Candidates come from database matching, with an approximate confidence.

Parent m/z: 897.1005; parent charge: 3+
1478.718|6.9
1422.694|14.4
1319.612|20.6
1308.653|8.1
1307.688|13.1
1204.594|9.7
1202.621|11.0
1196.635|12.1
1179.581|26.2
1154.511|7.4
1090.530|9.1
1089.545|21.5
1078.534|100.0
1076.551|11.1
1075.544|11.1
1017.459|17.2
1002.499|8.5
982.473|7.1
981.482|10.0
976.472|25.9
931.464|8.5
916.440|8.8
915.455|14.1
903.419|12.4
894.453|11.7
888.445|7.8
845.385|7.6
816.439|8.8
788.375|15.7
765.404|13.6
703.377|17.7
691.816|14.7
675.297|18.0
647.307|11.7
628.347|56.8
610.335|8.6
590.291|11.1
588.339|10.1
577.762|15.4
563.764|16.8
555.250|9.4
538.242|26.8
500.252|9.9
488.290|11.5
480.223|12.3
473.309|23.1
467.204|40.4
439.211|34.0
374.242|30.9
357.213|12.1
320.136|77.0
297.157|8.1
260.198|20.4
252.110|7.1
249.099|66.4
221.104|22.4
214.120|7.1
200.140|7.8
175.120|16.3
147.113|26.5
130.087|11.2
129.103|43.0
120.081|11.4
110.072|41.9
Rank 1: (-17.03)-QHAFAHIDNHLDKTPSEYIQWR
How sure: 99%
Close rivals: none close
Modified residues: cyclisation to pyroglutamate on the N-terminus
Elemental formula: C122H173N35O35
Theoretical neutral mass: 2688.2833 Da
Precursor error: -1.4 ppm
Cleavages seen: 17 of 21
From protein: Elongation factor 3 (NCU07922, Q7S9Z6)
Location: 750-771
Species: Neurospora crassa
Measured neutral mass: 2688.280 Da
Ions assigned:
1478.718|6.9 [unassigned]
1422.694|14.4 [y11]
1319.612|20.6 [unassigned]
1308.653|8.1 [unassigned]
1307.688|13.1 [y10]
1204.594|9.7 [unassigned]
1202.621|11.0 [unassigned]
1196.635|12.1 [unassigned]
1179.581|26.2 [y9]
1154.511|7.4 [b10]
1090.530|9.1 [unassigned]
1089.545|21.5 [unassigned]
1078.534|100.0 [y8]
1076.551|11.1 [y17^2]
1075.544|11.1 [unassigned]
1017.459|17.2 [b9]
1002.499|8.5 [unassigned]
982.473|7.1 [unassigned]
981.482|10.0 [y7]
976.472|25.9 [unassigned]
931.464|8.5 [unassigned]
916.440|8.8 [unassigned]
915.455|14.1 [unassigned]
903.419|12.4 [b8]
894.453|11.7 [y6]
888.445|7.8 [unassigned]
845.385|7.6 [unassigned]
816.439|8.8 [unassigned]
788.375|15.7 [b7]
765.404|13.6 [y5]
703.377|17.7 [unassigned]
691.816|14.7 [b12^2]
675.297|18.0 [b6]
647.307|11.7 [a6]
628.347|56.8 [unassigned]
610.335|8.6 [unassigned]
590.291|11.1 [y9^2]
588.339|10.1 [unassigned]
577.762|15.4 [b10^2]
563.764|16.8 [unassigned]
555.250|9.4 [unassigned]
538.242|26.8 [b5]
500.252|9.9 [unassigned]
488.290|11.5 [unassigned]
480.223|12.3 [int(HIDN)]
473.309|23.1 [unassigned]
467.204|40.4 [b4]
439.211|34.0 [y6-NH3^2]
374.242|30.9 [unassigned]
357.213|12.1 [int(LDK)]
320.136|77.0 [b3]
297.157|8.1 [unassigned]
260.198|20.4 [unassigned]
252.110|7.1 [int(NH)]
249.099|66.4 [b2]
221.104|22.4 [a2]
214.120|7.1 [unassigned]
200.140|7.8 [unassigned]
175.120|16.3 [y1]
147.113|26.5 [unassigned]
130.087|11.2 [unassigned]
129.103|43.0 [unassigned]
120.081|11.4 [imm(F)]
110.072|41.9 [imm(H)]

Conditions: The sample was sourced from Neurospora crassa. Sample details: strain: FGSC 2489; genotype: wild type; medium: Vogel's salts, pre-grown on 2% sucrose; treatment: D-xylose; dose: 2 mM; time: 2 minute. Proteins were proteolysed with trypsin. Data acquired on Q Exactive.